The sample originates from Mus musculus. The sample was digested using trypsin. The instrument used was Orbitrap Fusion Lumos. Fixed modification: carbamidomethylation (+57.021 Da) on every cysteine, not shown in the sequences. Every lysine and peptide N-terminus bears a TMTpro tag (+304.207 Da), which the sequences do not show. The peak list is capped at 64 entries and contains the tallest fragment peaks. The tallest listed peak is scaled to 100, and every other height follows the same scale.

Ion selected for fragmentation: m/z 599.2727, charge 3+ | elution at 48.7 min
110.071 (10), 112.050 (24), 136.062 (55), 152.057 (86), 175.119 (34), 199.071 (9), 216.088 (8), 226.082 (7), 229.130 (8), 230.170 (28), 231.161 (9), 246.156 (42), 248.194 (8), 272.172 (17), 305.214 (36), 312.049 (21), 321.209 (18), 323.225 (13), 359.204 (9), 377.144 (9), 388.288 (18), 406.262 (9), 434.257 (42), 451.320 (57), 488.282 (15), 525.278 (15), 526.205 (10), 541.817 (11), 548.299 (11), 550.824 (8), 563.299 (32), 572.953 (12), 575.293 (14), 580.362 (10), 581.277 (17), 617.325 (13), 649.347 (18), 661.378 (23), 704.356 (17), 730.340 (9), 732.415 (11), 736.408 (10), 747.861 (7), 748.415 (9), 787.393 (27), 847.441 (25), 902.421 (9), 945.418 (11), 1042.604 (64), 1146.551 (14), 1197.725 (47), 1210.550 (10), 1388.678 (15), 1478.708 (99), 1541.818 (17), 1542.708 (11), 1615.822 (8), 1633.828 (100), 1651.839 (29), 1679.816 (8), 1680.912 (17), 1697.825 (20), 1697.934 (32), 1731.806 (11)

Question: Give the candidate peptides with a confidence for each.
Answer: RMS[+79.9663]ADM[+15.9949]SEIEAR 99%

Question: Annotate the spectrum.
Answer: 175.12 y1, 246.16 y2, 488.28 y4, 617.33 y5, 704.36 y6, 231.16 b1^2, 945.42 b5, 229.13 y2-NH3, 787.39 y7-CH4SO, 902.42 y8-CH4SO, 661.38 b3-H3PO4, 732.42 b4-H3PO4, 847.44 b5-H3PO4, 1210.55 b8-H3PO4, 305.21 tag ion